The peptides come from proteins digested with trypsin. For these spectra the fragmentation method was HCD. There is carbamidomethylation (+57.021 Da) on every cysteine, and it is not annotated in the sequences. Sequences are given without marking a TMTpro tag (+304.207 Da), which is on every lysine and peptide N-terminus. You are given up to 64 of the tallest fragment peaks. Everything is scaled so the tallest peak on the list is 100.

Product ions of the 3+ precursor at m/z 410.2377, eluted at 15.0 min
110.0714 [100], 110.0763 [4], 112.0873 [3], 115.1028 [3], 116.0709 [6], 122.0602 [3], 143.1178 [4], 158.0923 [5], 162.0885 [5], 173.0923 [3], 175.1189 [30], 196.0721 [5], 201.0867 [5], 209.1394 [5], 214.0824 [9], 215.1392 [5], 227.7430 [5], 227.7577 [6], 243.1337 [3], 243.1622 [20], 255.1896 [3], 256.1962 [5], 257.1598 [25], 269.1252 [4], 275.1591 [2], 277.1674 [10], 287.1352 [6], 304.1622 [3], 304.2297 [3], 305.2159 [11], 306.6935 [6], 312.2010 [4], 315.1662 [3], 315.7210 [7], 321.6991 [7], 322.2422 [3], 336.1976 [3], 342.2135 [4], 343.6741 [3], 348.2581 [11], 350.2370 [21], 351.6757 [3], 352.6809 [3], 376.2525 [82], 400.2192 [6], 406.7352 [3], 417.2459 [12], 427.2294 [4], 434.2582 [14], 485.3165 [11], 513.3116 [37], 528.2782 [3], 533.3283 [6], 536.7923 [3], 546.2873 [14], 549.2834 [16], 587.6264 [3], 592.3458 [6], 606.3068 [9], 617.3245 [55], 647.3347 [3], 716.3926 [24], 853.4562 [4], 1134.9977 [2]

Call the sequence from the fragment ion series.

Precursor m/z 410.2377, charge 3+, neutral mass 1227.691 Da.

y ions: C-terminus first, starting mass water plus a proton (19.018):
y1 175.1189: +156.1011 = R
y2 304.1622: +129.0433 = E
y3 417.2459: +113.0837 = L/I
y4 546.2873: +129.0414 = E
y5 617.3245: +71.0372 = A
y6 716.3926: +99.0681 = V
y7 853.4562: +137.0636 = H
From the end of the y ladder to the whole peptide (MH+): 375.24 = A with the terminal +304.21

b ions in order from the N-terminus, measured from a proton (1.007):
b1 376.2525: +375.2452 = A with the terminal +304.21
b2 513.3116: +137.0591 = H

Spectrum assigned to AHVAELER (calc. 1227.690 Da). Caveat: nothing in these steps tells L from I.

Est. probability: 99%
Ion assignments: 175.1189 -> y1, 304.1622 -> y2, 417.2459 -> y3, 546.2873 -> y4, 617.3245 -> y5, 716.3926 -> y6, 853.4562 -> y7, 427.2294 -> y7²⁺, 376.2525 -> b1, 513.3116 -> b2, 257.1598 -> b2²⁺, 306.6935 -> b3²⁺, 342.2135 -> b4²⁺, 406.7352 -> b5²⁺, 158.0923 -> y1-NH3, 287.1352 -> y2-NH3, 400.2192 -> y3-NH3, 528.2782 -> y4-H2O, 348.2581 -> a1, 485.3165 -> a2, 173.0923 -> internal AE-CO, 201.0867 -> internal AE, 215.1392 -> internal EL-CO, 243.1337 -> internal EL, 110.0714 -> imm H, 112.0873 -> imm R-NH3, 305.2159 -> cleaved tag